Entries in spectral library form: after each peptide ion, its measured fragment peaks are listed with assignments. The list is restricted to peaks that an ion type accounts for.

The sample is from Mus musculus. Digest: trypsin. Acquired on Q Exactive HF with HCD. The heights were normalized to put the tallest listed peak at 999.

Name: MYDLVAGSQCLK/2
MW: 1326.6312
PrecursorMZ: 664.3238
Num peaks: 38
101.071 37 imm Q
104.053 408 imm M
129.102 79 y1-18
130.087 45 y1-17
136.076 150 imm Y
147.113 100 y1
185.165 24 int LV-28
201.123 52 int DL-28
213.160 25 int LV
216.098 16 int SQ
229.119 78 int DL
260.198 53 y2
267.116 744 a2
279.098 97 int YD
295.111 199 b2
319.107 29 int SQC
328.186 105 int DLV
363.207 82 y3
376.128 42 int GSQC
392.182 120 int YDL
399.224 36 int DLVA
410.138 939 b3
473.251 15 y4-18
491.262 80 y4
495.226 115 a4
523.223 114 b4
578.298 96 y5
617.310 14 y6-18
622.294 15 b5
635.319 427 y6
688.346 37 y7-18
706.356 999 y7
787.414 27 y8-18
805.424 612 y8
918.509 227 y9
1015.518 27 y10-18
1033.537 500 y10
1196.592 99 y11
Match confidence: 0.99

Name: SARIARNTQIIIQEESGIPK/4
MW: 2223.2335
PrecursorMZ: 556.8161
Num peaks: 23
101.071 280 imm Q
102.055 272 imm E
129.102 323 y1-18
130.086 110 y1-17
147.113 268 y1
226.155 108 y2-18
242.150 94 y5-18^2
244.165 629 y2
499.779 452 b9^2
501.306 152 y5
612.863 999 b11^2
630.346 130 y6
669.406 424 b12^2
733.435 222 b13^2
759.389 248 y7
797.952 115 b14^2
798.457 146 b14^2 13C
853.456 61 b8-17
862.486 55 b15^2
870.422 139 y8-17
887.452 98 y8
934.499 86 b17^2
1000.535 63 y9
Match confidence: 0.99

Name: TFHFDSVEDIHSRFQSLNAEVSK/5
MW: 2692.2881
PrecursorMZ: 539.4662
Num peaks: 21
102.055 484 imm E
110.072 773 imm H
120.081 999 imm F
129.102 638 y1-18
130.087 323 y1-17
147.113 643 y1
216.134 163 y2-18
221.129 253 a2
234.145 663 y2
333.213 449 y3
386.183 218 b3
462.256 159 y4
501.598 465 y13^3
533.289 273 y5
620.649 164 y16^3
645.302 210 b16^3
647.337 250 y6
683.360 448 y12^2
721.015 185 b18^3
721.347 314 b18^3 13C
751.890 456 y13^2
Match confidence: 0.99

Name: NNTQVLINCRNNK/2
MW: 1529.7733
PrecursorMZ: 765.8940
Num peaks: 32
129.102 106 y1-18
130.086 39 y1-17
147.113 123 y1
212.066 189 b2-17
213.161 138 int VL
229.093 535 b2
230.113 118 int TQ
312.130 171 b3-18
313.114 57 b3-17
330.141 150 b3
341.218 134 int QVL
440.190 142 b4-18
441.174 113 b4-17
458.199 183 b4
540.244 123 b5-17
557.267 194 b5
634.309 62 y5
651.850 135 y11^2
653.327 46 b6-17
700.354 62 y12-17^2
708.874 46 y12^2
731.327 58 y6-17
748.355 615 y6
756.892 360 p-18^2
757.382 565 p-17^2
844.408 67 y7-17
861.437 436 y7
957.495 147 y8-17
974.519 999 y8
1073.588 714 y9
1201.651 354 y10
1302.688 177 y11
Match confidence: 0.99